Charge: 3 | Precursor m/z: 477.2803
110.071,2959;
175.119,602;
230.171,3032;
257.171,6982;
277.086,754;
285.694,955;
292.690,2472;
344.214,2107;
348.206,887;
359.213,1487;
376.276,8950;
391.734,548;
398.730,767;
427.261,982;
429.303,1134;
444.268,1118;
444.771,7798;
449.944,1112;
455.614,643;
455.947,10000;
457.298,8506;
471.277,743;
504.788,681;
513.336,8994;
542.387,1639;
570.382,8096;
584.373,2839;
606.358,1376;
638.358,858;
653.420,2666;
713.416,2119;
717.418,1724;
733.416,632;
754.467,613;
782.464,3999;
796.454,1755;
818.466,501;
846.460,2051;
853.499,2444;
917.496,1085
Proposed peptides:
#1 [TMT6plex]-NLIM[Oxidation]EAHK[TMT6plex] (high, 99%)
Mods: a TMT 6/10/11-plex tag on the N-terminus, oxidation on M4 and a TMT 6/10/11-plex tag on K8
Elemental formula: C57[13C]8H110N14[15N]2O17S
Calculated mass: 1428.8165 Da
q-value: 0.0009
Measured neutral mass: 1428.819 Da
Order not shown by the fragments: none
Marked peaks: 376.276 (y1), 513.336 (y2), 257.171 (y2 2+), 584.373 (y3), 292.690 (y3 2+), 713.416 (y4), 344.214 (b1), 457.298 (b2), 570.382 (b3), 717.418 (b4), 846.460 (b5), 917.496 (b6), 348.206 (y4-H2O 2+), 796.454 (y5-CH4SO), 653.420 (b4-CH4SO), 782.464 (b5-CH4SO), 853.499 (b6-CH4SO), 429.303 (a2), 542.387 (a3), 818.466 (a5), 455.947 (parent-CH4SO 3+), 471.277 (parent-H2O 3+), 277.086 (internal M[Oxidation]E), 110.071 (H immonium), 230.171 (cleaved tag)

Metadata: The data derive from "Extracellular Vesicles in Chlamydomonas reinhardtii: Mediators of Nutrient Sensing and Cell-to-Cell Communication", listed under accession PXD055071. Organism: Chlamydomonas reinhardtii. Sample conditions: material: extracellular vesicles from culture medium. Digest: trypsin. Mass spectrometer Orbitrap Fusion, fragmentation HCD.